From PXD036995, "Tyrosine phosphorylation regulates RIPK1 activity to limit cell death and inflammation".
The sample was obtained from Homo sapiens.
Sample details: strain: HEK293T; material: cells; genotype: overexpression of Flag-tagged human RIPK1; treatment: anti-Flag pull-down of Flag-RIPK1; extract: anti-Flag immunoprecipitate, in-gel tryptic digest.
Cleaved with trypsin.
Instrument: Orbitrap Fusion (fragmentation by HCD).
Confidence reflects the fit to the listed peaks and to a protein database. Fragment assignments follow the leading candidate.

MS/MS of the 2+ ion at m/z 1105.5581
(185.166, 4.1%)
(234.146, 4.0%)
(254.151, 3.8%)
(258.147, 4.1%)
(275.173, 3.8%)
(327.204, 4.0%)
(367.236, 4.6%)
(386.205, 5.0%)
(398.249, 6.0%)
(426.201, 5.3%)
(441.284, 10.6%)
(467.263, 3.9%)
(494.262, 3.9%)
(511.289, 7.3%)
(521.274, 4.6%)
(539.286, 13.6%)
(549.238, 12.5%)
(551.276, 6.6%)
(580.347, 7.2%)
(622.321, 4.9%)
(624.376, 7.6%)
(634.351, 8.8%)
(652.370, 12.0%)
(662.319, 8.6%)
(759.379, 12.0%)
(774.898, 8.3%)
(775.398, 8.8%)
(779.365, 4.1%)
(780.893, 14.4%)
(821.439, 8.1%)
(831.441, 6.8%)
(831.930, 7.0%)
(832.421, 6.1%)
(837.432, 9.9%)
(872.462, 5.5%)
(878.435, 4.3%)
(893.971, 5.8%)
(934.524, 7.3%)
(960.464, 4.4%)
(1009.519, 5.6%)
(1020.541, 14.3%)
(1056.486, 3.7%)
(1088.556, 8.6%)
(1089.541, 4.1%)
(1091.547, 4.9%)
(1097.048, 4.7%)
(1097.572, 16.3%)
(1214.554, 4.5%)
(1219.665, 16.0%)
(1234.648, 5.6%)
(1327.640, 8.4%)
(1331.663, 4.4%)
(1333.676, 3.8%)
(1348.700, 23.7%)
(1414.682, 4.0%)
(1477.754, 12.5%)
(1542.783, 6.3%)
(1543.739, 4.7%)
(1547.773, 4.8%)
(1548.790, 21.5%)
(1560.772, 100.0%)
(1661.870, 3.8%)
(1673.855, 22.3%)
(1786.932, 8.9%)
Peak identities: 185.166 -> a2, 258.147 -> y2-NH3, 275.173 -> y2, 327.204 -> b3, 386.205 -> y3-H2O, 549.238 -> b5, 551.276 -> y4, 622.321 -> y5, 662.319 -> b6, 759.379 -> y6, 774.898 -> y13^2+, 775.398 -> y13^2+ isotope, 831.441 -> y14^2+, 872.462 -> y7, 1009.519 -> y8, 1088.556 -> y9-H2O, 1089.541 -> y9-NH3, 1097.048 -> prec-NH3^2+, 1219.665 -> y10, 1331.663 -> y11-NH3, 1348.700 -> y11, 1477.754 -> y12, 1548.790 -> y13, 1661.870 -> y14
ID: LVNAC[+47.9847]LAEELPHIHAFEQK
Assignment confidence: very likely
Mods: trioxidation on C5 | Chemical formula: C97H152N26O31S | Calculated mass: 2209.0838 Da | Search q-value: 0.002 | Measured neutral mass: 2209.102 Da